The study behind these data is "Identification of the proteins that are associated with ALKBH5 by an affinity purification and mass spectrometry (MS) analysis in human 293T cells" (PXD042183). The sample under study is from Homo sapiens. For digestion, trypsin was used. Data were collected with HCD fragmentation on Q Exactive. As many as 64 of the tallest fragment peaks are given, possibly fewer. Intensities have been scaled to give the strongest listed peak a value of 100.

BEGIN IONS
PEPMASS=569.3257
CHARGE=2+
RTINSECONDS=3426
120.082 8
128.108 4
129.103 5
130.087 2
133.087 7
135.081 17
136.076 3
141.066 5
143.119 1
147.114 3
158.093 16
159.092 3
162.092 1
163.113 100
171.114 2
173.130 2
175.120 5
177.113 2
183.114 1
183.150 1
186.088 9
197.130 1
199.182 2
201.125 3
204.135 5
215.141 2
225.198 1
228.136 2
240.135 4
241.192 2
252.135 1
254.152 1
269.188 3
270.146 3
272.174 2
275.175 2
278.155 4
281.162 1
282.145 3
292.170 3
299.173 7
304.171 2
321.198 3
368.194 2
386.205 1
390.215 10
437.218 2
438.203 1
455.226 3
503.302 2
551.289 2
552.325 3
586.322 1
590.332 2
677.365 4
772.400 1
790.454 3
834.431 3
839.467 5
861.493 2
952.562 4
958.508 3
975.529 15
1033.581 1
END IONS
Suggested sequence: GGALELHGQKK
Match probability: 90%
Runners-up: none in contention
Modifications: none; Calculated mass: 1136.6302 Da; Bonds covered: 4 of 10; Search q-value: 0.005; Residues the ladder does not order: G1-A3, E5-G8, Q9-K10
Assignments:
  129.103 y1-H2O
  130.087 y1-NH3
  147.114 y1
  158.093 a3
  186.088 b3
  281.162 b4-H2O
  299.173 b4
  368.194 b8++
  503.302 y9-H2O++
  952.562 y8